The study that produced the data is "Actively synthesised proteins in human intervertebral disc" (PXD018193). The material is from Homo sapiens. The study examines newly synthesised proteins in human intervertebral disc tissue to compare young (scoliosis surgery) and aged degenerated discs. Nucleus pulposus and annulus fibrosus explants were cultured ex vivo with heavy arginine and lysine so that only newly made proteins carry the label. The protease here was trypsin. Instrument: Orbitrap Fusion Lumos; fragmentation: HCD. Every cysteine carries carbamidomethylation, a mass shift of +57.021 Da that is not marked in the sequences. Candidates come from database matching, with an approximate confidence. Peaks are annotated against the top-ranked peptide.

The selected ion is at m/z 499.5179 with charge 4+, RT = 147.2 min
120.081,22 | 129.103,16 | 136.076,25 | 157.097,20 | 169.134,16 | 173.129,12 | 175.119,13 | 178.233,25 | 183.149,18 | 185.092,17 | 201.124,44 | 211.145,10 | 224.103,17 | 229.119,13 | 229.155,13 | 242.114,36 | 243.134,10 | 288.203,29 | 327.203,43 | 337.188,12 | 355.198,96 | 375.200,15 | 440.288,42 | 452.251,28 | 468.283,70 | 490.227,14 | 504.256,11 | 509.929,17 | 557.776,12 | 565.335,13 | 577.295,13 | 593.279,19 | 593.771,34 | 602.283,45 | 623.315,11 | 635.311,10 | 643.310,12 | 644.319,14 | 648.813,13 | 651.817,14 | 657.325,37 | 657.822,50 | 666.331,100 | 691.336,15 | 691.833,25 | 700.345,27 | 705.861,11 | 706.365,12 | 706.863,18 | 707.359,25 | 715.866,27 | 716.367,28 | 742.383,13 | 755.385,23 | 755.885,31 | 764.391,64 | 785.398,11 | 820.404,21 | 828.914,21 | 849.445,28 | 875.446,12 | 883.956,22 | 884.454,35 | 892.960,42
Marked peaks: 375.20 is y3; 666.33 is y11++; 715.87 is y12++; 764.39 is y13++; 849.45 is y15++; 892.96 is y16++; 211.15 is b2; 355.20 is b4; 468.28 is b5; 565.34 is b6; 129.10 is y1-H2O; 657.33 is y11-H2O++; 657.82 is y11-NH3++; 706.86 is y12-H2O++; 707.36 is y12-NH3++; 755.39 is y13-H2O++; 755.89 is y13-NH3++; 883.96 is y16-H2O++; 884.45 is y16-NH3++; 337.19 is b4-H2O; 183.15 is a2; 327.20 is a4; 440.29 is a5; 157.10 is int PS-CO; 173.13 is int SL-CO; 185.09 is int PS; 201.12 is int SL; 224.10 is int PSG-H2O; 242.11 is int PSG; 452.25 is int PSGLP; 136.08 is Y immonium; 716.37 is y12++ iso1
Match: LPSGLPVSLLTLYLDNNK plus a calcium ion in place of two protons (+37.947 Da), site not determined
Certainty: 40%